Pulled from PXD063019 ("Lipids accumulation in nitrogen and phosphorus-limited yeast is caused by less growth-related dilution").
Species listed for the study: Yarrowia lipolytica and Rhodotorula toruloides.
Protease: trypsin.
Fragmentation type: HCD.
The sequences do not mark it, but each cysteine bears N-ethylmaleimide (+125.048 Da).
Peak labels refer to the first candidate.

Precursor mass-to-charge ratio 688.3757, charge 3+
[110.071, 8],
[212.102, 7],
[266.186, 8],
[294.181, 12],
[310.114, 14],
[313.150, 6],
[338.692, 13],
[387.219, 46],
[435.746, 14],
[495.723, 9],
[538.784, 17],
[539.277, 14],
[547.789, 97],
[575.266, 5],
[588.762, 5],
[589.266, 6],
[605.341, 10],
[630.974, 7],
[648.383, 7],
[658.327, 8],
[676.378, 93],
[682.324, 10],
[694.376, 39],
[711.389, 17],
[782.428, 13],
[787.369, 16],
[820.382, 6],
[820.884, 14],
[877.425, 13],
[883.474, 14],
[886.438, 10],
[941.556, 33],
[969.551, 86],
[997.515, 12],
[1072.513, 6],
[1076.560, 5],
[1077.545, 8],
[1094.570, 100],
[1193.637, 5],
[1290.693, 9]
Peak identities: y6 711.389, y7 782.428, y8 883.474, y9 997.515, y10 1094.570, y10^2 547.789, y11 1193.637, y12 1290.693, y13^2 694.376, b5 605.341, b6 676.378, b6^2 338.692, b7^2 387.219, b8^2 435.746, b9 969.551, y10-H2O 1076.560, y10-NH3 1077.545, y10-H2O^2 538.784, y10-NH3^2 539.277, a6 648.383, a9 941.556, PN internal 212.102, PPV internal 294.181, PNT internal 313.150, imm. H 110.071
Possible identities:
1. RSTFLAPPVPNTAGQHTLR	99%
Mods: none | Elemental formula: C91H147N29O26 | Explained intensity: 83% | Backbone bonds with an ion: 9 of 18
Probable co-eluting peptide: DGHLTASGHNWVEGQGSGPR, 3+, precursor 687.99. Ions: b3 310.114, y7 658.327, y8 787.369, y9 886.438, y10 1072.513